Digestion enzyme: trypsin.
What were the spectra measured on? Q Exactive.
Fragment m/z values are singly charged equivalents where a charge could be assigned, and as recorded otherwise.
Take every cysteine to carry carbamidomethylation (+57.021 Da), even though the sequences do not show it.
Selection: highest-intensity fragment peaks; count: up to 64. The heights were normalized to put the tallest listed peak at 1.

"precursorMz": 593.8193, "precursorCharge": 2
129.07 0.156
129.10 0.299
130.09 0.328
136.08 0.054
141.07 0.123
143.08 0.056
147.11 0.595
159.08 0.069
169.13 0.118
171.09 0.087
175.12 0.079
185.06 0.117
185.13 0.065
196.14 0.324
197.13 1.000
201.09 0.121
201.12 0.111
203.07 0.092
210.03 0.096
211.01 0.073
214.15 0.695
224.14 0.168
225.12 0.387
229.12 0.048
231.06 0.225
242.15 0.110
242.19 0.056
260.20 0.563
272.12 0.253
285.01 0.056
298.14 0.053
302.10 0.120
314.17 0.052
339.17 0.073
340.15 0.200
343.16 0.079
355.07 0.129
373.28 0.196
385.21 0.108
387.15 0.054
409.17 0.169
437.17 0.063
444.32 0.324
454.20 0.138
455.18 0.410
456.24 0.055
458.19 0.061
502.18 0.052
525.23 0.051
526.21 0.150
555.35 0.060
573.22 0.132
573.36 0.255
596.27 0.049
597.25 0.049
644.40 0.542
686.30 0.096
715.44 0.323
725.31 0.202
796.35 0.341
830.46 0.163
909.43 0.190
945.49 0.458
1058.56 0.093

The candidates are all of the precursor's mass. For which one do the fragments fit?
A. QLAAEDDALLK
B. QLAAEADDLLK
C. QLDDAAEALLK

C fits best. A count of matched b and y ions gives 7 for A, 6 for B and 11 for C.

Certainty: 99%
Marked peaks:
  214.15 a2
  147.11 y1
  260.20 y2
  644.40 y6
  945.49 y9
  455.18 b4-17
  225.12 b2-17
  796.35 b8-18
  130.09 y1-17
  444.32 y4
  715.44 y7
  129.10 y1-18
  573.36 y5
  272.12 int(AAE)
  231.06 int(DD)
  725.31 b7-18
  340.15 b3-17
  373.28 y3
  909.43 b9-18
  224.14 b2-18
  830.46 y8
  526.21 b5-17
  454.20 b4-18
  201.09 int(AE)
  302.10 int(DDA)
  201.12 int(LD-28)
  242.15 b2
  385.21 int(AEAL)
  1058.56 y10
  203.07 int(DD-28)
  343.16 int(AAEA)
  339.17 b3-18
  185.13 int(AL)
  555.35 y5-18
  143.08 int(AA)
  242.19 y2-18
  387.15 int(DAAE)
  314.17 int(EAL)
  525.23 b5-18
  596.27 b6-18
  597.25 b6-17
  229.12 int(LD)